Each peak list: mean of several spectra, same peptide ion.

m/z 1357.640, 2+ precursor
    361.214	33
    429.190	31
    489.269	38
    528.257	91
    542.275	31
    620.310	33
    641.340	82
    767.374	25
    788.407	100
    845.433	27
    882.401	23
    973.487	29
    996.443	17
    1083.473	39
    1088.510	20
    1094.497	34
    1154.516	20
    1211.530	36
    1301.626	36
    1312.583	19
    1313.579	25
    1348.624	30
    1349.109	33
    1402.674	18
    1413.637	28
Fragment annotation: 361.214 -> y3 +VSR | 489.269 -> y4 +Q | 620.310 -> y5 +M | 767.374 -> y6 +F | 882.401 -> y7 +D | 996.443 -> y8 +N | 1083.473 -> y9 +S | 1154.516 -> y10 +A | 1211.530 -> y11 +G | 1312.583 -> y12 +T | 1413.637 -> y13 +T | 429.190 -> b4 | 528.257 -> b5 +V | 641.340 -> b6 +I | 788.407 -> b7 +F | 845.433 -> b8 +G | 973.487 -> b9 +Q | 1088.510 -> b10 +D | 1301.626 -> b12 +NV | 1402.674 -> b13 +T | 1348.624 -> p-H2O++ | 1349.109 -> p-NH3++ | 1313.579 -> y12 isotope
Call: VAEEVIFGQDNVTTGASNDFMQVSR, 99%
Chemical formula: C115H180N32O42S
Monoisotopic mass: 2713.2654 Da
Bonds covered: 18 of 24

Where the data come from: Sample from Zea mays. The technique used to fragment the peptides was CID.